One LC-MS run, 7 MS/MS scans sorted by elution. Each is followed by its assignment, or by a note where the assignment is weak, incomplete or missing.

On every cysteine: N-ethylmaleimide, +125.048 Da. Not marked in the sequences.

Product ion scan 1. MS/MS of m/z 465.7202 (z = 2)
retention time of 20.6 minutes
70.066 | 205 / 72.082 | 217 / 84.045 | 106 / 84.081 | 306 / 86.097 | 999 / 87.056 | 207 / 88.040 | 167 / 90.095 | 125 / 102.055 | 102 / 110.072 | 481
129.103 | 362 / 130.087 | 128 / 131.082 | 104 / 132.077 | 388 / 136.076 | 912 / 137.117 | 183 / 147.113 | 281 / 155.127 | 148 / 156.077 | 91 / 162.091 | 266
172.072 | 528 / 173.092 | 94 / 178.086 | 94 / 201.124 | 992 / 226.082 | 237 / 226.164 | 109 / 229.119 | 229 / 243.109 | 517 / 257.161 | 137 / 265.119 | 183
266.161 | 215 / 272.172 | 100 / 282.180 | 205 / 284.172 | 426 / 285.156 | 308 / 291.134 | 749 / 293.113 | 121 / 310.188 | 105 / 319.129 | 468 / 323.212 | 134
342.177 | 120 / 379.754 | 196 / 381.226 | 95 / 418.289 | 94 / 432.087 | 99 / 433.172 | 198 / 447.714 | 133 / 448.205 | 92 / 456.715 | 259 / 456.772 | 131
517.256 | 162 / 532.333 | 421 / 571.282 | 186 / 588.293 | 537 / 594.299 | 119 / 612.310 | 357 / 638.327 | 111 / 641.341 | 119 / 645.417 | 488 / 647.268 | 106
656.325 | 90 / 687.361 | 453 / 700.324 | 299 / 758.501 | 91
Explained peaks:
| m/z | ion |
|---|---|
| 147.113 | y1 |
| 284.172 | y2 |
| 612.310 | y5 |
| 319.129 | b2 |
| 433.172 | b3 |
| 647.268 | b5 |
| 129.103 | y1-H2O |
| 130.087 | y1-NH3 |
| 266.161 | y2-H2O |
| 594.299 | y5-H2O |
| 162.091 | a1 |
| 291.134 | a2 |
| 456.715 | precursor-H2O^2 |
| 72.082 | imm V |
| 84.045 | imm E-H2O |
| 84.081 | imm K-NH3 |
| 87.056 | imm N |
| 88.040 | imm D |
| 102.055 | imm E |
| 110.072 | imm H |
| 136.076 | imm Y |
Possible identities:
1) (+26)-YENVDHK [moderate, 80%]
Precursor neutral mass: 929.426 Da

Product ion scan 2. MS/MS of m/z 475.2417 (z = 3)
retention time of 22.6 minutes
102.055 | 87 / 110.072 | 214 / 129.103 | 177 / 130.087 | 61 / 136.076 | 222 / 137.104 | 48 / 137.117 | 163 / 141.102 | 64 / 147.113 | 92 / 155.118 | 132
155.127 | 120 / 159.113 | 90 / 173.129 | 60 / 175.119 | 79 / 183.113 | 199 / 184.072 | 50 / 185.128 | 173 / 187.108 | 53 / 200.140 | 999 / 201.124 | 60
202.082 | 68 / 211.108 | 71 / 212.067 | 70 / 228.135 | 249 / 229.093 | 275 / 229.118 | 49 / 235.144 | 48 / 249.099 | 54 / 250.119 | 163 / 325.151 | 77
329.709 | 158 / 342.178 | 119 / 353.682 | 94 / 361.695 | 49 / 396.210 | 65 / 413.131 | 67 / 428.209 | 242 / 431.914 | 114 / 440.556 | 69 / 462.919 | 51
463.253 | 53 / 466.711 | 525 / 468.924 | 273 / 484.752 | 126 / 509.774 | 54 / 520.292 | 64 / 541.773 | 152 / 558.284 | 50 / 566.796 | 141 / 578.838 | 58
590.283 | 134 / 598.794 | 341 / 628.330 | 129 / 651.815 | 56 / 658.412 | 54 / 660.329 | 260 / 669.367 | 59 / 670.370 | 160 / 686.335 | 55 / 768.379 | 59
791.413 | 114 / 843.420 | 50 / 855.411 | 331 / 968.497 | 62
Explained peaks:
| m/z | ion |
|---|---|
| 185.128 | y1 |
| 768.379 | y6 |
| 855.411 | y7 |
| 428.209 | y7^2 |
| 968.497 | y8 |
| 484.752 | y8^2 |
| 541.773 | y9^2 |
| 598.794 | y10^2 |
| 228.135 | b2 |
| 342.178 | b3 |
| 791.413 | y7-CH4SO |
| 396.210 | y7-CH4SO^2 |
| 509.774 | y9-CH4SO^2 |
| 566.796 | y10-CH4SO^2 |
| 590.283 | y10-NH3^2 |
| 211.108 | b2-NH3 |
| 325.151 | b3-NH3 |
| 200.140 | a2 |
Possible identities:
1) NLNNISNDM(ox)AK(+8)R(+10) [very high, 99%]
Precursor neutral mass: 1422.703 Da; Stretches of unproven order: N1-L2, N7-K11

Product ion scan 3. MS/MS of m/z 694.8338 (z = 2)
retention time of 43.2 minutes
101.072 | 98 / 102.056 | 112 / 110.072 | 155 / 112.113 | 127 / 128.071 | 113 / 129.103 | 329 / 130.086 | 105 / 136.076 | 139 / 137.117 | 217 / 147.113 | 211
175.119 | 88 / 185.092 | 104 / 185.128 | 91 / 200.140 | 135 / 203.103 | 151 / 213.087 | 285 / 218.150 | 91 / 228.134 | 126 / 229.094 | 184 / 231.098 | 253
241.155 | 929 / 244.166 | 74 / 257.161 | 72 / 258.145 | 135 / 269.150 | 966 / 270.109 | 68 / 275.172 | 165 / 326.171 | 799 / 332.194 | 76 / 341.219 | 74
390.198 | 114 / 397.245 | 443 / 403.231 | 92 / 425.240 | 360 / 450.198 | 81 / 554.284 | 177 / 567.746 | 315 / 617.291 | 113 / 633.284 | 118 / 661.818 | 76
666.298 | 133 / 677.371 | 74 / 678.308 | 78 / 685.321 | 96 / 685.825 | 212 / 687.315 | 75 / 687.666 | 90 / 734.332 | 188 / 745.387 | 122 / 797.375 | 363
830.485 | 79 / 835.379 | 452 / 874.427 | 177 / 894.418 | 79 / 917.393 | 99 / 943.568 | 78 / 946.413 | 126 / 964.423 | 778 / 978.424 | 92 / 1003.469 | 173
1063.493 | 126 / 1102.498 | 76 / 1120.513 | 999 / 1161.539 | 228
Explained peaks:
| m/z | ion |
|---|---|
| 147.113 | y1 |
| 275.172 | y2 |
| 390.198 | y3 |
| 633.284 | y5 |
| 734.332 | y6 |
| 835.379 | y7 |
| 964.423 | y8 |
| 1063.493 | y9 |
| 1120.513 | y10 |
| 269.150 | b2 |
| 326.171 | b3 |
| 425.240 | b4 |
| 554.284 | b5 |
| 129.103 | y1-H2O |
| 130.086 | y1-NH3 |
| 257.161 | y2-H2O |
| 258.145 | y2-NH3 |
| 946.413 | y8-H2O |
| 1102.498 | y10-H2O |
| 112.113 | a1 |
| 241.155 | a2 |
| 397.245 | a4 |
| 685.825 | precursor-H2O^2 |
| 185.092 | TT-H2O internal |
| 203.103 | TT internal |
| 213.087 | ET-H2O internal |
| 231.098 | ET internal |
| 101.072 | imm Q |
| 102.056 | imm E |
Possible identities:
1) (+26)-LEGVETTNEDQK [high, 85%]
Precursor neutral mass: 1387.653 Da; Stretches of unproven order: L1-E2, N8-E9

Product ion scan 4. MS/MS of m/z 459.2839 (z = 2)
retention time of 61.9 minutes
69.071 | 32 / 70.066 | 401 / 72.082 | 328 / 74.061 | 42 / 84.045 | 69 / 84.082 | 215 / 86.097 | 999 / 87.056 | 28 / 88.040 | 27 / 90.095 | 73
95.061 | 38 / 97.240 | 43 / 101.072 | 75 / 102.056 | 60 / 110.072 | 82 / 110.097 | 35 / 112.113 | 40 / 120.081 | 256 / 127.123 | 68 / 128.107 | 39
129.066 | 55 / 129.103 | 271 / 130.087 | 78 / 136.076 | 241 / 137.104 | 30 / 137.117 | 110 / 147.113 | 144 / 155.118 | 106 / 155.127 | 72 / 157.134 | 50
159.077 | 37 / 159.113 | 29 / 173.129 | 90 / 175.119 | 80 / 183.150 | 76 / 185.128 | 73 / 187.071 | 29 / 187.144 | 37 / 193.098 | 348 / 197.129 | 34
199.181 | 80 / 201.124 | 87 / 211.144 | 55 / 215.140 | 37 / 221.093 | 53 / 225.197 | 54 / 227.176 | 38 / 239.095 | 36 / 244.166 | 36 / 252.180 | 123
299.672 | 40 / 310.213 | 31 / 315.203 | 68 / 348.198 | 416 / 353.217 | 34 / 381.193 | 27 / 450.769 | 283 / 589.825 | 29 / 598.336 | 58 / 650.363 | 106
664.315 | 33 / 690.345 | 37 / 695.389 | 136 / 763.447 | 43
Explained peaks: none
Possible identities: unassigned
Precursor neutral mass: 916.553 Da

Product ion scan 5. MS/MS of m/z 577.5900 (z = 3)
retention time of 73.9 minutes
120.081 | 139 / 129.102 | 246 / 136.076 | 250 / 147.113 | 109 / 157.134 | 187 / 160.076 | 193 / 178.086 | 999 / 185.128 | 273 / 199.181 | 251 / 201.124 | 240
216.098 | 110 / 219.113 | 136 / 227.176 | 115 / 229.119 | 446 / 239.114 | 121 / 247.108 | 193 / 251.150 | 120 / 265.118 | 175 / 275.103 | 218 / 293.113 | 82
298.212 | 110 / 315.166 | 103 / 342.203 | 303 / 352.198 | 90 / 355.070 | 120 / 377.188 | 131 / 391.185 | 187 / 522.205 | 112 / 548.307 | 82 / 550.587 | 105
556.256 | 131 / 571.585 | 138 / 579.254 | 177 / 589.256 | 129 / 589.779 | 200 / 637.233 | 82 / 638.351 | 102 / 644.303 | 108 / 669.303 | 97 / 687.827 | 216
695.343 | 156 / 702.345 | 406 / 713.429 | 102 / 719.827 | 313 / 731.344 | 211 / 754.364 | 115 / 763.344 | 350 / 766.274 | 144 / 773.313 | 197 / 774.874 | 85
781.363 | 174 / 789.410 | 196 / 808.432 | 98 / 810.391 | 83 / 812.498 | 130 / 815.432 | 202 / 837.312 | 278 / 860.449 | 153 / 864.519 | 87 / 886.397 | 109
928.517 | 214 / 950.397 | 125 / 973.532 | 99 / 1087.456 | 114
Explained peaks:
| m/z | ion |
|---|---|
| 147.113 | y1 |
| 522.205 | y3 |
| 637.233 | y4 |
| 766.274 | y5 |
| 837.312 | y6 |
| 950.397 | y7 |
| 1087.456 | y8 |
| 669.303 | y10^2 |
| 719.827 | y11^2 |
| 763.344 | y12^2 |
| 293.113 | b2 |
| 644.303 | b5 |
| 781.363 | b6 |
| 391.185 | b6^2 |
| 129.102 | y1-H2O |
| 773.313 | y6-CH4SO |
| 886.397 | y7-CH4SO |
| 687.827 | y11-CH4SO^2 |
| 731.344 | y12-CH4SO^2 |
| 275.103 | b2-H2O |
| 178.086 | a1 |
| 265.118 | a2 |
| 556.256 | precursor-CH4SO^3 |
| 571.585 | precursor-H2O^3 |
| 352.198 | THL internal |
| 136.076 | imm Y |
Possible identities:
1) (ac)-YSTHLHLAEDCM(ox)K [high, 85%]
Precursor neutral mass: 1729.748 Da; Stretches of unproven order: H4-L5, C11-M12

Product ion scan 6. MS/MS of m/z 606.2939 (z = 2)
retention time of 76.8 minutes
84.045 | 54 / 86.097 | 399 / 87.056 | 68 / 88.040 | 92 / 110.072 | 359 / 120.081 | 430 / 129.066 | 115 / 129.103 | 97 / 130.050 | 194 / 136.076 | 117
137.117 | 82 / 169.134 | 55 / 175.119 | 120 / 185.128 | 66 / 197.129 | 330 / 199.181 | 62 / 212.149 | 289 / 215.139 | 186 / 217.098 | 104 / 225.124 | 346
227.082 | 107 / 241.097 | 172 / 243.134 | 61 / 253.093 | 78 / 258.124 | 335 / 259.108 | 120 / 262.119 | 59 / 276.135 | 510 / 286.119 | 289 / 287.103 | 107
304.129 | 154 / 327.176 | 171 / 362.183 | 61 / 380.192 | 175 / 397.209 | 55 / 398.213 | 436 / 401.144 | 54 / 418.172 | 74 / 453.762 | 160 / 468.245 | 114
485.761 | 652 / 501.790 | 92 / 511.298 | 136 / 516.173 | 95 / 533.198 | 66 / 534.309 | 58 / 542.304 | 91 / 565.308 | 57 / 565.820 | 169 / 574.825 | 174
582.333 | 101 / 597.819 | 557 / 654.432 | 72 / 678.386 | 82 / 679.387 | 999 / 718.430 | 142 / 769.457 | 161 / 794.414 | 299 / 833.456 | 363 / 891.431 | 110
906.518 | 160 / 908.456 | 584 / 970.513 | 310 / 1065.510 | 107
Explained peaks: none
Possible identities: not identified
Precursor neutral mass: 1210.573 Da

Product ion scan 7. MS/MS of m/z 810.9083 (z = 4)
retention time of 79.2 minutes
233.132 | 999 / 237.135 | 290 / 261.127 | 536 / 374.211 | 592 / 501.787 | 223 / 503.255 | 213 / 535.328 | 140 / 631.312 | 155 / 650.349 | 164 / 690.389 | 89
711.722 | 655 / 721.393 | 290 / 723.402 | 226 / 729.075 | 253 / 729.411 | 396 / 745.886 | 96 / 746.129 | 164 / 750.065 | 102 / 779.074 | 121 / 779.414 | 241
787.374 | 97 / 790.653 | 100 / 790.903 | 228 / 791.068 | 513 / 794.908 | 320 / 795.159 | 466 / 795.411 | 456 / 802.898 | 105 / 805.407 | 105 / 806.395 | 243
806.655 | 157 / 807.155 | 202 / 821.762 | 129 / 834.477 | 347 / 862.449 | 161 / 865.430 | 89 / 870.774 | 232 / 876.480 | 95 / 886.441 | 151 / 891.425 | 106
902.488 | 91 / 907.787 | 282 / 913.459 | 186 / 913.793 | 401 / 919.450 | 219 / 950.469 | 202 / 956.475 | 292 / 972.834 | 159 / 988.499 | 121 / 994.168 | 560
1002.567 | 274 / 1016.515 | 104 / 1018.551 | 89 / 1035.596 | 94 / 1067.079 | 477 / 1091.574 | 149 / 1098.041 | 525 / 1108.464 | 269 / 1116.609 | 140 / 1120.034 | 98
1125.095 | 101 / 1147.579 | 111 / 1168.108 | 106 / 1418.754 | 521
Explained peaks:
| m/z | ion |
|---|---|
| 535.328 | y4 |
| 650.349 | y5 |
| 721.393 | y6 |
| 834.477 | y7 |
| 1002.567 | y9 |
| 501.787 | y9^2 |
| 1116.609 | y10 |
| 876.480 | y15^2 |
| 1018.551 | y18^2 |
| 1067.079 | y19^2 |
| 711.722 | y19^3 |
| 750.065 | y20^3 |
| 1168.108 | y21^2 |
| 779.074 | y21^3 |
| 821.762 | y22^3 |
| 1108.464 | b9 |
| 1120.034 | b19^2 |
| 794.908 | precursor-CH4SO^4 |
| 806.655 | precursor-NH3^4 |
| 779.414 | y21^3 M+1 |
| 795.159 | precursor-CH4SO^4 M+1 |
| 795.411 | precursor-CH4SO^4 M+2 |
Possible identities:
1) MILEQM(diox)QSDPNAVKEHLQNPAIADKIM(ox)K [very low, 30%]
2) M(diox)ILEQMQSDPNAVKEHLQNPAIADKIM(ox)K [very low, 5%]
Too few site-determining ions to place the modification firmly.
Precursor neutral mass: 3239.604 Da

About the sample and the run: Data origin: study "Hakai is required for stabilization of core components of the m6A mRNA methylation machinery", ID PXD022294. Species of origin: Drosophila melanogaster. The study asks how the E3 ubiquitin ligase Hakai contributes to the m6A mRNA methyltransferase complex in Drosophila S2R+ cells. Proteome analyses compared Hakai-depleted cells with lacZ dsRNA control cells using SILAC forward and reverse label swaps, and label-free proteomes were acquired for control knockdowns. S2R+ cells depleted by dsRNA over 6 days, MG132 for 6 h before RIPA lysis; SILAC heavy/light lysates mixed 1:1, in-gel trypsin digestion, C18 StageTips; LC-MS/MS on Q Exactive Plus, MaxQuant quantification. Sample details: strain: S2R+; material: cells; silac mix: Hakai knockdown (heavy) vs lacZ control knockdown (light), forward. Digest: trypsin. Instrument: Q Exactive Plus (fragmentation by HCD).